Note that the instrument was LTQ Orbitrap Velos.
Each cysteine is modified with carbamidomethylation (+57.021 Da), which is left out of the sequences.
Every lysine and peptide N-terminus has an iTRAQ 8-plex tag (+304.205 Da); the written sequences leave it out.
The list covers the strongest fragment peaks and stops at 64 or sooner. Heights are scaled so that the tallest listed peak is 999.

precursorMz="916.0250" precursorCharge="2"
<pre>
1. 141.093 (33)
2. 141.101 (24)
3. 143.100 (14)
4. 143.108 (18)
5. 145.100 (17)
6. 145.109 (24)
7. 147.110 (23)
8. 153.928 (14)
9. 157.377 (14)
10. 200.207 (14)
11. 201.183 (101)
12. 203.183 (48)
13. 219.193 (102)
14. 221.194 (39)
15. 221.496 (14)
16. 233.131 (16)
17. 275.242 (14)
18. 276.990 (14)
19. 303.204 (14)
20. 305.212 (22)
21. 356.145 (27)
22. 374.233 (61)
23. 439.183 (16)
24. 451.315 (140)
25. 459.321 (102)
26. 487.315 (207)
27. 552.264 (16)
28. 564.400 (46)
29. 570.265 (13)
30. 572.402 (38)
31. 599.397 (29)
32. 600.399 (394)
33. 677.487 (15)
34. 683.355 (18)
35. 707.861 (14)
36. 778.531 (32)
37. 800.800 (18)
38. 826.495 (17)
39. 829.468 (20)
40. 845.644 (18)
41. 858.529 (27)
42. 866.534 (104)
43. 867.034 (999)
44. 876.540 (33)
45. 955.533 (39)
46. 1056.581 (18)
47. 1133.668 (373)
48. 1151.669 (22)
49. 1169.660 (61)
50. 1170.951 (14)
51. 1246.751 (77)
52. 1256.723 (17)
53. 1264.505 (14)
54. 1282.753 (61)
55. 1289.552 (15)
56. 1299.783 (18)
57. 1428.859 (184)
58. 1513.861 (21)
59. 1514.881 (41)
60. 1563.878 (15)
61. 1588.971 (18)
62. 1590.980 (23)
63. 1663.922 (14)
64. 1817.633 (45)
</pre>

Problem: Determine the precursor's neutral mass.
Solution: It comes to 1830.035 Da, via (m/z − 1.00728) × 2.

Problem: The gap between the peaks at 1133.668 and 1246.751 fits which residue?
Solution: A difference of 113.083 is observed; it matches leucine or isoleucine (L/I), residue mass 113.084.

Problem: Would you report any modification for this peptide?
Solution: Yes. What should be reported: phosphorylation on S1.

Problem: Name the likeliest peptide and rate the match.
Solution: S[Phospho]ILPEETLLK - very high, 99%

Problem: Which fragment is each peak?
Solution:
mz,ion
305.212,intact tag
356.145,PEE internal
451.315,y1+
487.315,b2-H3PO4+
564.400,y2+
600.399,b3-H3PO4+
677.487,y3+
683.355,PEETLL internal
778.531,y4+
826.495,b5-H3PO4+
867.034,prec-H3PO4++
955.533,b6-H3PO4+
1056.581,b7-H3PO4+
1133.668,y7+
1169.660,b8-H3PO4+
1246.751,y8+
1282.753,b9-H3PO4+